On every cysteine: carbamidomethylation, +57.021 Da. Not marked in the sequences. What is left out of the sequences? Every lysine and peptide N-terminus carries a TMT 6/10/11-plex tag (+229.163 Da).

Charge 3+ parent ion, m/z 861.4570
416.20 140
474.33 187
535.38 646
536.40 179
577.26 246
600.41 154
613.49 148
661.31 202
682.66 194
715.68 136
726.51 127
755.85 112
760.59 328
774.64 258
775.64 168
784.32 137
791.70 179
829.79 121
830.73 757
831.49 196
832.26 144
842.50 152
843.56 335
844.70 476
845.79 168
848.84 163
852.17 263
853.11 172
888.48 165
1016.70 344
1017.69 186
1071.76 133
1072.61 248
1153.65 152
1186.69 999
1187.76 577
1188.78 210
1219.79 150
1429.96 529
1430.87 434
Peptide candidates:
* ADSSAVQQHPLFANLSAEQLAR (confident)
Modified residues: only the fixed ones; Elemental formula: C109[13C]4H181N32[15N]O36; Precursor mass error: +1.6 ppm; Intensity explained: 39%; Backbone bonds with an ion: 11 of 21; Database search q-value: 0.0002; Taxon: Synechococcus elongatus; Precursor neutral mass: 2581.349 Da; Stretches of unproven order: A1-D2, S3-A5, P10-L11, S16-R22
Ion assignments:
416.20 140 "b2"
474.33 187 "none"
535.38 646 "none"
536.40 179 "none"
577.26 246 "none"
600.41 154 "none"
613.49 148 "none"
661.31 202 "b5"
682.66 194 "b11^2+"
715.68 136 "y13^2+"
726.51 127 "none"
755.85 112 "none"
760.59 328 "b6"
774.64 258 "y7"
775.64 168 "y7 M+1"
784.32 137 "y14^2+"
791.70 179 "b13^2+"
829.79 121 "none"
830.73 757 "none"
831.49 196 "none"
832.26 144 "none"
842.50 152 "none"
843.56 335 "none"
844.70 476 "none"
845.79 168 "none"
848.84 163 "b14^2+"
852.17 263 "none"
853.11 172 "none"
888.48 165 "b7"
1016.70 344 "b8"
1017.69 186 "b8 M+1"
1071.76 133 "none"
1072.61 248 "y10"
1153.65 152 "b9"
1186.69 999 "none"
1187.76 577 "none"
1188.78 210 "none"
1219.79 150 "y11"
1429.96 529 "y13"
1430.87 434 "y13 M+1"

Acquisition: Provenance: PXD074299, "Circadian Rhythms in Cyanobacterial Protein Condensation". Organism of origin: Synechococcus elongatus PCC 7942 = FACHB-805. The sample: strain: PCC 7942; time: dawn; extract: soluble supernatant fraction. The protease used was trypsin. Spectra from Orbitrap Fusion Lumos, fragmentation method CID. Fragment masses are of low resolution, good to about 0.5 m/z.